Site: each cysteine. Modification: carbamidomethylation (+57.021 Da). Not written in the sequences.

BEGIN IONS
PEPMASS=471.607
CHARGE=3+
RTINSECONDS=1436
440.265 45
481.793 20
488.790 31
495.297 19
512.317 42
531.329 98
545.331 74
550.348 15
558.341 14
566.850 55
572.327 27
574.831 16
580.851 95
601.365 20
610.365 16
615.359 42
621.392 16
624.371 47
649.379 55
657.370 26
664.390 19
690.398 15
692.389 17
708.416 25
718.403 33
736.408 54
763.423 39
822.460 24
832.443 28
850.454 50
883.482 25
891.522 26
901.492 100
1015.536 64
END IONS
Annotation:
* 690.398 = y6
* 901.492 = y8 +PN
* 1015.536 = y9 +N
* 572.327 = y10(2+) +K
* 657.370 = y12(2+) +GL
* 512.317 = b5
* 440.265 = b8(2+) +PNR
* 488.790 = b9(2+) +P
* 545.331 = b10(2+) +I
* 580.851 = b11(2+) +A
* 624.371 = b12(2+) +S
* 883.482 = y8-H2O
* 495.297 = b5-NH3
* 615.359 = b12-H2O(2+)
* 649.379 = PNRPIA internal
Proposed peptide: VGLKNPNRPIASF
Conf.: firm, 99%
Runners-up: none found
Modified residues: none
Formula: C64H105N19O17
Share of listed intensity explained: 55%
Bonds covered: 10 of 12
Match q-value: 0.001
Precursor neutral mass: 1411.799 Da
Peptide ends: one end was not made by the enzyme

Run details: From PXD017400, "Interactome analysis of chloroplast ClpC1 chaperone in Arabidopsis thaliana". The sample comes from Arabidopsis thaliana. Recorded for this sample: material: rosette leaf, StrepTactin affinity eluate. Digestion: trypsin. Which instrument? Q Exactive.